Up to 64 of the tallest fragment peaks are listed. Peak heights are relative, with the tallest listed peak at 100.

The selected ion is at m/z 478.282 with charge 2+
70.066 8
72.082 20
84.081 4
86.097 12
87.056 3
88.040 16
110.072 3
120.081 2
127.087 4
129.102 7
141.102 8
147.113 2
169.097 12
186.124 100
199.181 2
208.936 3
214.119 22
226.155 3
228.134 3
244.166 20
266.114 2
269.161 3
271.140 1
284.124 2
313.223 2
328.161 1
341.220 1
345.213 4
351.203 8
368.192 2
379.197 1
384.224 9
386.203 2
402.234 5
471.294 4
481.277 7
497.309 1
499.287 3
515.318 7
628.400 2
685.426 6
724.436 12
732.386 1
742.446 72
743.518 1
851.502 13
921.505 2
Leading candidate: NVGGLIGTPK
P(correct): 99%
Also possible: none in contention
Mods: none
Elemental formula: C42H74N12O13
Calculated mass: 954.5498 Da
Bonds covered: 8 of 9
Organism: Homo sapiens
Observed mass: 954.549 Da
Residues whose order the peaks leave open: N1-V2
Identified fragments:
ion	m/z
y1	147.113
y2	244.166
y3	345.213
y4	402.234
y5	515.318
y6	628.400
y7	685.426
y8	742.446
b2	214.119
b3	271.140
b4	328.161
y1-H2O	129.102
y2-H2O	226.155
y4-H2O	384.224
y5-H2O	497.309
y8-H2O	724.436
a1	87.056
a2	186.124
internal-GGL	228.134
internal-GGLI	341.220
imm P	70.066
imm V	72.082
imm K-NH3	84.081
imm L/I	86.097

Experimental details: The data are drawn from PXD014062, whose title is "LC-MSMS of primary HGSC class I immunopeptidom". Organism: Homo sapiens. Sample details: material: ovarian tumor tissue; clinical group: high-grade serous ovarian carcinoma; extract: MHC class I immunoprecipitated peptides (W6/32). Enzyme field: none; sample not digested. Measurements were performed with Q Exactive HF as the instrument.